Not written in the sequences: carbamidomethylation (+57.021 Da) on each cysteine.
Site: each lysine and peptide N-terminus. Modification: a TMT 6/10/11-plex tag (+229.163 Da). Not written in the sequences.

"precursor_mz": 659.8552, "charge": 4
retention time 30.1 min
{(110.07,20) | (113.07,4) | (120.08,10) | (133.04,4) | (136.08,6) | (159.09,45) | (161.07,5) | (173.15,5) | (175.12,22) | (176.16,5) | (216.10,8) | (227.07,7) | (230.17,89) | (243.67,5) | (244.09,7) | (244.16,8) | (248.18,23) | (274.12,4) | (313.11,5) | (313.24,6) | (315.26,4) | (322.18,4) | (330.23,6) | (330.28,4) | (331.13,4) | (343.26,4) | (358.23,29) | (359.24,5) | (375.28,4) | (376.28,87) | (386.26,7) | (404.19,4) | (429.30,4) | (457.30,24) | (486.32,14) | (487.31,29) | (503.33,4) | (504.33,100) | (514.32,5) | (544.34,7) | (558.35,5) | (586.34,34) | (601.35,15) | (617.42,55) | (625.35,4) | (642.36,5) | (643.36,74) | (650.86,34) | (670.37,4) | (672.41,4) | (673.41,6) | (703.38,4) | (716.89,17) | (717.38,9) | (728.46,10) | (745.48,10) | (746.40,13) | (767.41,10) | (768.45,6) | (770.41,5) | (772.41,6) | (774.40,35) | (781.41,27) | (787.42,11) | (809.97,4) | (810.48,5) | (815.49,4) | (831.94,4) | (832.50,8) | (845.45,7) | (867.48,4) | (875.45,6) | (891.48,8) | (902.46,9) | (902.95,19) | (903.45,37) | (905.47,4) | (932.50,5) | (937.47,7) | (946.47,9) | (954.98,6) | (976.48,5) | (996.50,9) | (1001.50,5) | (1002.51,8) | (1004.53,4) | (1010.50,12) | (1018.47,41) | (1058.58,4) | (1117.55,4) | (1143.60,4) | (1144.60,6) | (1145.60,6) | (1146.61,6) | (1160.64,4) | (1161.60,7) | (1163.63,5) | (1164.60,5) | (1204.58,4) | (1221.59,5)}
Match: QVEGMEDWKQDSQLQK [0.99]
Modifications: only the fixed ones | Mass error: +1.2 ppm | Bonds covered: 14 of 15 | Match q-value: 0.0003 | Species: Homo sapiens | Residues the ladder does not order: W8-K9
Peaks accounted for: 376.28: y1; 504.33: y2; 617.42: y3; 745.48: y4; 832.50: y5; 809.97: y9²⁺; 867.48: y10²⁺; 358.23: b1; 457.30: b2; 586.34: b3; 643.36: b4; 774.40: b5; 903.45: b6; 1018.47: b7; 781.41: b9²⁺; 845.45: b10²⁺; 902.95: b11²⁺; 946.47: b12²⁺; 1010.50: b13²⁺; 486.32: y2-H2O; 487.31: y2-NH3; 244.16: y2-NH3²⁺; 728.46: y4-NH3; 1058.58: y7-NH3; 625.35: b4-H2O; 772.41: b9-H2O²⁺; 937.47: b12-H2O²⁺; 1001.50: b13-H2O²⁺; 330.23: a1; 429.30: a2; 558.35: a3; 746.40: a5; 875.45: a6; 216.10: internal-SQ; 244.09: internal-QD; 313.11: internal-QDS-H2O; 331.13: internal-QDS; 544.34: internal-WK; 601.35: internal-KQD; 672.41: internal-WKQ; 159.09: Imm-W; 230.17: cleaved tag

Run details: The biological material was derived from Homo sapiens. The sample: material: vitreous humor. The sample was digested using trypsin. Instrument = Orbitrap Exploris 480; fragmentation = HCD.